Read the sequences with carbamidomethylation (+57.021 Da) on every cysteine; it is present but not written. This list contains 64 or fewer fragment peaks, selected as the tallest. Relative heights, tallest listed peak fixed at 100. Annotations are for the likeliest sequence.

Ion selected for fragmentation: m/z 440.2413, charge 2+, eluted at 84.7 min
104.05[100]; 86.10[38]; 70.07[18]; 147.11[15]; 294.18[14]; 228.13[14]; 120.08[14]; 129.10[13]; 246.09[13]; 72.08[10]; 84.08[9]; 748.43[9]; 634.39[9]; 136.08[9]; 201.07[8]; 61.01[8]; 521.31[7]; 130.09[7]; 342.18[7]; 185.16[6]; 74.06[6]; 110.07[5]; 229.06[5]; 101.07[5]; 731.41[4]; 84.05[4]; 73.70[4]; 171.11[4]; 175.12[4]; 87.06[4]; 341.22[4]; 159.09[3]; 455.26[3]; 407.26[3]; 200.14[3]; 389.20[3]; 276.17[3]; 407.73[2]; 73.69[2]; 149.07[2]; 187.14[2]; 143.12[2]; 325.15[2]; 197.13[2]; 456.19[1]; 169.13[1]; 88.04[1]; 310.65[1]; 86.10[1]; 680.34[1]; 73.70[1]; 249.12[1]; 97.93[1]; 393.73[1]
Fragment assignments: 84.08: K-NH3 immonium, 86.10: L/I immonium, 87.06: N immonium, 104.05: M immonium, 120.08: F immonium, 129.10: y1-H2O, 130.09: y1-NH3, 147.11: y1, 200.14: NL-CO internal, 228.13: NL internal, 229.06: b2-NH3, 246.09: b2, 276.17: y2-H2O, 294.18: y2, 341.22: LNI internal, 342.18: NLN internal, 407.26: y3, 455.26: NLNI internal, 456.19: b4-NH3, 521.31: y4, 634.39: y5, 731.41: y6-NH3, 748.43: y6
Rank 1: MNLNIFK (0.99)
Calculated monoisotopic mass: 878.4684 Da | Explained intensity: 71%

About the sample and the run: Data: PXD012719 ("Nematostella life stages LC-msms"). Biological source: Nematostella vectensis. Enzymatic digestion was performed using trypsin. The spectra come from Q Exactive, and fragmentation was by HCD.